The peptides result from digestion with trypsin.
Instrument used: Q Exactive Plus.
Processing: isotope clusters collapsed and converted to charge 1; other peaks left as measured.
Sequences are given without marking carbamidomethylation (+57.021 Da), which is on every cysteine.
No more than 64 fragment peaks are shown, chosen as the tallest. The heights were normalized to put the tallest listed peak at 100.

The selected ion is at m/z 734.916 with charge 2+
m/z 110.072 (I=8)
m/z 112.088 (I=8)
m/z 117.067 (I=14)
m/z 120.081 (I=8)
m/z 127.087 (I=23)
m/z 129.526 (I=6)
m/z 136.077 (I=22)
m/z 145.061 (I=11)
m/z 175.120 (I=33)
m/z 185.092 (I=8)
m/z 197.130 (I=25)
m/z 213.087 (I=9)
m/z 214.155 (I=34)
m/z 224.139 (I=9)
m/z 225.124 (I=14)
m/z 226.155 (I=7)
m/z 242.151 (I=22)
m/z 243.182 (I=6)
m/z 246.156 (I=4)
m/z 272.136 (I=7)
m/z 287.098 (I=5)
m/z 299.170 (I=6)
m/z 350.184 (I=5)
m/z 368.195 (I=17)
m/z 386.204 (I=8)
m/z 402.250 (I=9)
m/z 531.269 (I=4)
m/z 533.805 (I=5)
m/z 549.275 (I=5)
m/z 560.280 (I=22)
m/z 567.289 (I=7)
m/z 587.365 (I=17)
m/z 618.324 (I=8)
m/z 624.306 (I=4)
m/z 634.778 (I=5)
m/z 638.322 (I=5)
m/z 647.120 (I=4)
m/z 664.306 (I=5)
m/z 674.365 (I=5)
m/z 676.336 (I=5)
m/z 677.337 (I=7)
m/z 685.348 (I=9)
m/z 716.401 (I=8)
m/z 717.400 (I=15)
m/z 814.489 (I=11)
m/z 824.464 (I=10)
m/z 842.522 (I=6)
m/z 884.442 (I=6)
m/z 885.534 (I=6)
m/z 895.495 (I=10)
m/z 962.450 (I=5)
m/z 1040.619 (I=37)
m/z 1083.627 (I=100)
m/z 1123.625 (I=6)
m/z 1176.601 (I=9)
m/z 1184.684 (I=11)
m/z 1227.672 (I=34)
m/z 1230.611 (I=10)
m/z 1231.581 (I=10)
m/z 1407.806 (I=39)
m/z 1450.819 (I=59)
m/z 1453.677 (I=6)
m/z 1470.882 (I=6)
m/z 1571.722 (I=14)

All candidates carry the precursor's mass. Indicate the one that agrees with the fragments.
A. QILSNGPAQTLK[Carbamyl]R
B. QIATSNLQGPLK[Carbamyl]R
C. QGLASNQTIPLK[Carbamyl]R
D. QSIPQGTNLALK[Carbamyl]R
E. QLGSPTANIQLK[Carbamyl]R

E
Matches among the b and y ions: 4 for A, 4 for B, 3 for C, 2 for D and 10 for E.

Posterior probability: 90%
Peaks accounted for:
y1 +R	175.12
y4 +QLK[Carbamyl]	587.37
y6 +NI	814.49
y7 +A	885.53
y9 +PT	1083.63
y11 +GS	1227.67
b2 +QL	242.15
b3 +G	299.17
b4 +S	386.20
b11	1123.63
y9-NH3 2+	533.81
b2-H2O	224.14
b2-NH3	225.12
b4-H2O	368.20
b7-NH3	638.32
a2	214.16
imm(R-NH3)	112.09